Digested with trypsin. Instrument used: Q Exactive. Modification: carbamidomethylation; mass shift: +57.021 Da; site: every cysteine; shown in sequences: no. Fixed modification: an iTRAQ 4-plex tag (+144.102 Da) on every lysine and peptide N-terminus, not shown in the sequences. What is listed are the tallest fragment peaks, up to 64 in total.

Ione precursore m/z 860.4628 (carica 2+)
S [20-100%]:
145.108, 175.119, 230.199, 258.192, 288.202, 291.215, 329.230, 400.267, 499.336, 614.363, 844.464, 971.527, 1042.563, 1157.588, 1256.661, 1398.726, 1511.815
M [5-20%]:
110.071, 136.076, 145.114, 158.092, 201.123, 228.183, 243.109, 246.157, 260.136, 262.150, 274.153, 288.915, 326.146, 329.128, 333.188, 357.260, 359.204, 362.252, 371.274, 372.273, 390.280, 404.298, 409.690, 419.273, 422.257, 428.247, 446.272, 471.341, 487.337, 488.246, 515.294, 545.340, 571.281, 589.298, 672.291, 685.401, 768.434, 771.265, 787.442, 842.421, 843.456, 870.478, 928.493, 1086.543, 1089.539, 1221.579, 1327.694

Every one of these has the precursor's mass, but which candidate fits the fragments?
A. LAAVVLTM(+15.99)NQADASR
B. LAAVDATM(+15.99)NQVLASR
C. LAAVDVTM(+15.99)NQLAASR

Candidate B: LAAVDATM(+15.99)NQVLASR. b and y ions matched in the spectrum: 8 for A, 13 for B and 9 for C.

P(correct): 99%
Labelled peaks:
400.267 b3
1042.563 y10-CH4SO
175.119 y1
145.108 tag ion
614.363 b5
1157.588 y11-CH4SO
329.230 b2
258.192 b1
1398.726 y14-CH4SO
971.527 y9-CH4SO
1256.661 y12-CH4SO
499.336 b4
230.199 a1
372.273 a3
1327.694 y13-CH4SO
870.478 y8-CH4SO
333.188 y3
787.442 y7
262.150 y2
446.272 y4
158.092 y1-NH3
685.401 b6
768.434 b7-H2O
545.340 y5
243.109 internal NQ
471.341 a4
1089.539 y10-NH3
1221.579 y11